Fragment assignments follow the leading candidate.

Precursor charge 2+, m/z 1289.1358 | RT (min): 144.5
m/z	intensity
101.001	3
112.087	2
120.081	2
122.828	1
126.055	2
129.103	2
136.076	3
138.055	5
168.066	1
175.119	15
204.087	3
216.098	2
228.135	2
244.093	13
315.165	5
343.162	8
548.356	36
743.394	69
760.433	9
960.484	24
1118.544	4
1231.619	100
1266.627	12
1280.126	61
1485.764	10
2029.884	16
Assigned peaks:
- imm. R-NH3, 112.087
- imm. F, 120.081
- imm. Y, 136.076
- y1, 175.119
- a3, 216.098
- int GAV, 228.135
- b3, 244.093
- a4, 315.165
- b4, 343.162
- y4, 548.356
- y12^2+, 743.394
- y6, 760.433
- y16^2+, 960.484
- y22^2+, 1231.619
- parent-H2O^2+, 1280.126
- y12, 1485.764
- b19, 2029.884
Peptide candidates:
  N[+0.9840]GAVVSEGVYDSVYYGRPDLLFR [90%]
Mods: deamidation on N1
Chemical formula: C117H173N29O37
Monoisotopic mass: 2576.2547 Da
Backbone bonds with an ion: 8 of 22
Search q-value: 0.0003
Order not fixed by the main ion series: G2-A3, V5-E7, G8-D11, S12-R17, P18-D19, L20-F22

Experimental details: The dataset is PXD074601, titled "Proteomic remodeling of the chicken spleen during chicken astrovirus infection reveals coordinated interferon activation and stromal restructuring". The sample originates from Gallus gallus. Sample conditions: strain: specific-pathogen-free White Leghorn; material: spleen; time: 4 days post-infection. The enzyme used for digestion was trypsin. Acquisition was done on Q Exactive.